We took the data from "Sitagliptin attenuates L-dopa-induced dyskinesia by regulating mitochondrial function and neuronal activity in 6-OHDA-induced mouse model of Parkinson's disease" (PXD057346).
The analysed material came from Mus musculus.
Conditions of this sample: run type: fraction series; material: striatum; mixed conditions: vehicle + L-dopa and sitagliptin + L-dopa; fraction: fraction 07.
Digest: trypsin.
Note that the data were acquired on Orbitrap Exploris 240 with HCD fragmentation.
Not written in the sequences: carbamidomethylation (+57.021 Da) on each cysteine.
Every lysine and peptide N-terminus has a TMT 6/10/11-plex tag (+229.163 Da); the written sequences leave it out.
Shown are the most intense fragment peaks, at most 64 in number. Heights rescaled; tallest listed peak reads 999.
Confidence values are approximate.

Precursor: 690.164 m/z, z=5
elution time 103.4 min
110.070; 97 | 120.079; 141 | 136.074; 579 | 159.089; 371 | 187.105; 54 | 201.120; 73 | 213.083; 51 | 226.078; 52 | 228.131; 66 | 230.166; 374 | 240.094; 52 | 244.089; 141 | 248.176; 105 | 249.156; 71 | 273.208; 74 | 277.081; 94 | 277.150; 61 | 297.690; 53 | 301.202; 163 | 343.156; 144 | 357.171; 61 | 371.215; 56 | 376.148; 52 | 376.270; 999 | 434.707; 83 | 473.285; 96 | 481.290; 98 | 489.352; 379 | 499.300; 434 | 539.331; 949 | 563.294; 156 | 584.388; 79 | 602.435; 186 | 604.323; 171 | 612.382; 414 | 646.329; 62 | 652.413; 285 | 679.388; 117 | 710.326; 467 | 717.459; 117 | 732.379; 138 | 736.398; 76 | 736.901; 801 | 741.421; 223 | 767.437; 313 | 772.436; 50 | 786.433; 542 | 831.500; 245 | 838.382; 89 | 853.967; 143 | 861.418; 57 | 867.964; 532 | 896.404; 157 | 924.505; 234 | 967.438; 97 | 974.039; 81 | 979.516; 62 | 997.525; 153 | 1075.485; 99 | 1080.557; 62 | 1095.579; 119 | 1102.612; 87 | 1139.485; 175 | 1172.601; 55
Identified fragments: y(1) +K 376.270, y(2) +Y 539.331, y(3) +L 652.413, y(4) +D 767.437, y(6) +ET 997.525, b(1) +A 301.202, b(3) +PT 499.300, b(4) +I 612.382, b(5) +E 741.421, b(8)^2 +QMK 679.388, b(9)^2 +D 736.901, b(10)^2 +V 786.433, b(11)^2 +Y 867.964, b(12)^2 +I 924.505, b(13)^2 +V 974.039, b(15)^2 +QD 1095.579, y(6)-18 979.516, y(7)-64 1080.557, b(3)-18 481.290, a(1) 273.208, a(4) 584.388, internal VQ 228.131, internal QD 244.089, internal YI-28 249.156, internal M[Oxidation]E 277.081, internal YI 277.150, internal VQD 343.156, internal QDL 357.171, internal DLM[Oxidation] 376.148, internal KD 473.285, internal MKD 604.323, internal QMKD 732.379, immonium Y 136.074, cleaved tag 230.166
Best candidate: APTIEQMKDVYIVQDLM[Oxidation]ETDLYK, almost certain, 99%
Formula: C146[13C]12H255N30[15N]3O47S2 | Theoretical neutral mass: 3445.8333 Da | Matched intensity: 69% | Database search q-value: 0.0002 | Order taken from the database: P2-T3, Q6-K8, Q14-D15, L16-M17, E18-T19